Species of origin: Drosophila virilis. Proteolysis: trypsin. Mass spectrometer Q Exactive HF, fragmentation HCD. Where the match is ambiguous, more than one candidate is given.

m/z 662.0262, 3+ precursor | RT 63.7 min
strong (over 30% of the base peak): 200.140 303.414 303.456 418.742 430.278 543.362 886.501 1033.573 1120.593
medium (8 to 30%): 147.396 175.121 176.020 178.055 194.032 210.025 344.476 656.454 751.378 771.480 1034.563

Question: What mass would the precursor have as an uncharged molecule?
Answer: From (m/z − 1.00728) × 3 we get 1983.057 Da.

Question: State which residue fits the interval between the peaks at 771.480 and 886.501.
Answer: A difference of 115.021 is observed; it matches aspartate (D), residue mass 115.027.

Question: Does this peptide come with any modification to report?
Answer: None.

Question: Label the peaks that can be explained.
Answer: y1 = 175.121; y4 = 430.278; y5 = 543.362; y6 = 656.454; y7 = 771.480; y8 = 886.501; y9 = 1033.573; y10 = 1120.593; b7 = 751.378; a2 = 200.140

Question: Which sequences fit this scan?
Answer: {"NIKHSGNISFDDILAIAR": 0.99}

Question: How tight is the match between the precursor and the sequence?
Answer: A theoretical m/z of 662.0252 puts the error at +1.5 ppm.

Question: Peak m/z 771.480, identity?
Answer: m/z 771.480 corresponds to y7, i.e. the last 7 residues (DILAIAR), charge 1+.

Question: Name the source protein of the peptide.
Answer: Large ribosomal subunit protein uL11 (Dvir\GJ20445, B4LP07), residues 97 to 114.

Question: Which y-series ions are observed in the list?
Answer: y1, y4, y5, y6, y7, y8, y9 and y10.